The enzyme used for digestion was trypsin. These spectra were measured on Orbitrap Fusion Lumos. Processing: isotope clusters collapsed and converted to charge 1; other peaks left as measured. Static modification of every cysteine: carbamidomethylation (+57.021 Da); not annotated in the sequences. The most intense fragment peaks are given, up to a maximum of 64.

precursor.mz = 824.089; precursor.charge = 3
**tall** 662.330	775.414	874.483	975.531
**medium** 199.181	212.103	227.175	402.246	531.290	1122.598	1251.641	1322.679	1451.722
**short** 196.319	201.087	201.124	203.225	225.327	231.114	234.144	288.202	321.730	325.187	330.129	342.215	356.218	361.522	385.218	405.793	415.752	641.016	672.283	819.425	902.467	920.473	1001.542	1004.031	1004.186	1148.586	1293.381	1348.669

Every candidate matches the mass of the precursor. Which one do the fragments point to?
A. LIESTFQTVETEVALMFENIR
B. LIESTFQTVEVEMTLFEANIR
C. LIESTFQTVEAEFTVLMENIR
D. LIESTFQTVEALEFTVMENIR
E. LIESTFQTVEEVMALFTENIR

C, peptide LIESTFQTVEAEFTVLMENIR. b and y ions with a match: 10 for A, 9 for B, 17 for C, 12 for D and 10 for E.

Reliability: 99%
Assigned peaks:
ion	m/z
a2	199.181
internal EA	201.087
internal TV	201.124
b2	227.175
y2	288.202
internal EAE	330.129
b3	356.218
y3-17	385.218
y3	402.246
y4	531.290
y5	662.330
y6	775.414
b7	819.425
y7	874.483
b8-18	902.467
b8	920.473
y8	975.531
y9	1122.598
b10	1148.586
y10	1251.641
y11	1322.679
b12	1348.669
y12	1451.722